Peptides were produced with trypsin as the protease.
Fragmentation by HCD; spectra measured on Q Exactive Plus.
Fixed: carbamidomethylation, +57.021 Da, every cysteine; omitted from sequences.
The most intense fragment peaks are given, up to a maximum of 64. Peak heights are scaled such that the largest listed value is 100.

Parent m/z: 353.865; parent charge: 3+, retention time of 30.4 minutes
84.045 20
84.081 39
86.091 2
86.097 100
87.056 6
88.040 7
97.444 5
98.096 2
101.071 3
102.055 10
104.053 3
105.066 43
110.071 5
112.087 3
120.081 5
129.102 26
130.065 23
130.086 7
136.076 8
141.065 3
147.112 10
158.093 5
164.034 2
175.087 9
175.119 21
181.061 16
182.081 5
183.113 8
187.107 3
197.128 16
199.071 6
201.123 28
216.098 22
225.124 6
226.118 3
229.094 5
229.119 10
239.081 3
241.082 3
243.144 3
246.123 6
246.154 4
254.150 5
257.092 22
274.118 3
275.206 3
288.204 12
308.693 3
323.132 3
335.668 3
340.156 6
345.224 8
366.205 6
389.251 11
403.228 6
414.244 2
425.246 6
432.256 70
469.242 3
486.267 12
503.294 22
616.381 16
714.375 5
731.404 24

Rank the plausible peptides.
SQLDINNKK [99%]

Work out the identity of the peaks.
| m/z | ion |
|---|---|
| 84.045 | imm(Q-NH3) |
| 84.081 | imm(K-NH3) |
| 86.097 | imm(L/I) |
| 87.056 | imm(N) |
| 88.040 | imm(D) |
| 101.071 | imm(Q) |
| 129.102 | y1-H2O |
| 130.086 | y1-NH3 |
| 147.112 | y1 |
| 199.071 | b2-NH3 |
| 216.098 | b2 |
| 275.206 | y2 |
| 308.693 | y5++ |
| 366.205 | y6++ |
| 389.251 | y3 |
| 486.267 | y4-NH3 |
| 503.294 | y4 |
| 616.381 | y5 |
| 714.375 | y6-NH3 |
| 731.404 | y6 |